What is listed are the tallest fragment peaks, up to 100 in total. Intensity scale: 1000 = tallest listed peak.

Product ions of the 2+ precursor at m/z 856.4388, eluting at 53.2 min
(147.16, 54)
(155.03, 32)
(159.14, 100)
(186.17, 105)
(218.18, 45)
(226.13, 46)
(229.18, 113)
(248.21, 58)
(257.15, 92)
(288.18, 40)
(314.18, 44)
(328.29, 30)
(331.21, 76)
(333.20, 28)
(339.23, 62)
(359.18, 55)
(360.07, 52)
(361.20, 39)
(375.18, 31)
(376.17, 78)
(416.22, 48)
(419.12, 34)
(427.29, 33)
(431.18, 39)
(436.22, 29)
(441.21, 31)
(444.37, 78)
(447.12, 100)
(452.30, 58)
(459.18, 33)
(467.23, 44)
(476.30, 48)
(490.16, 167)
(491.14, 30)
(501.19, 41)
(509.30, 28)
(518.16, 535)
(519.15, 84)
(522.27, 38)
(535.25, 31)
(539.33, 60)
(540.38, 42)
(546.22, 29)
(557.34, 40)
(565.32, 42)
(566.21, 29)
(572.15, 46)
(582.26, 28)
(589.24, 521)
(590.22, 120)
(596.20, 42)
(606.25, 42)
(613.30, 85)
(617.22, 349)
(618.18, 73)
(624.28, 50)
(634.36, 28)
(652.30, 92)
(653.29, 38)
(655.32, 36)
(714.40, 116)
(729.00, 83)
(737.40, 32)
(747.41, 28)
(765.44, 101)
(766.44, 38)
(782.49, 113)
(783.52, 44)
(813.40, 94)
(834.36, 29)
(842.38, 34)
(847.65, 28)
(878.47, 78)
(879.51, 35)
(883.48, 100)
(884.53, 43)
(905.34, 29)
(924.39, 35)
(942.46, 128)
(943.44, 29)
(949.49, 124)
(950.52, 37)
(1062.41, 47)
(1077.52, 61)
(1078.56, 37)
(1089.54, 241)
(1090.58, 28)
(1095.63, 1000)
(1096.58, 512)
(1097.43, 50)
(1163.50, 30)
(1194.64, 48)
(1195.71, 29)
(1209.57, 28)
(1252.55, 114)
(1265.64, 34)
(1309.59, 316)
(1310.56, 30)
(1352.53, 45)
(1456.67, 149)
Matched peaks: y10 = 1095.63, b5 = 518.16, a6 = 589.24, y10 13C = 1096.58, b6 = 617.22, a5 = 490.16, b7 = 714.40, y7 = 782.49, y7-NH3 = 765.44, b2 = 159.14, b4 = 447.12, y8 = 883.48, b5 13C = 519.15, y4 = 444.37, y3 = 331.21, b6 13C = 618.18, y1 = 147.16, y11 = 1194.64, y2 = 218.18, y3-NH3 = 314.18, y7 13C = 783.52, y8 13C = 884.53, y5 = 557.34, y7-NH3 13C = 766.44, a4 = 419.12, y12 = 1265.64, y4-NH3 = 427.29, y11 13C = 1195.71
Possible sequences:
* GTC(triox)HAVPDTPQILLAK (confidence 0.85)
* none of these (confidence 0.15)
Precursor mass error: +1.2 ppm; Intensity explained: 52%; Protein: Nebulin (NEB, P20929); Organism: Homo sapiens; Order not shown by the fragments: G1-T2, C3-H4, P10-Q11

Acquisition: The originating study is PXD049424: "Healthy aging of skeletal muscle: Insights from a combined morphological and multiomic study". The sample analysed here came from Homo sapiens. Sample conditions: material: skeletal muscle biopsy; clinical group: healthy (no neuromuscular disorder); extract: whole tissue protein lysate, tryptic digest. The peptides come from proteins digested with trypsin. Fragmentation was carried out by HCD, with Orbitrap Fusion Lumos as the instrument. Fragments were measured at unit resolution, so match them within 0.5 m/z.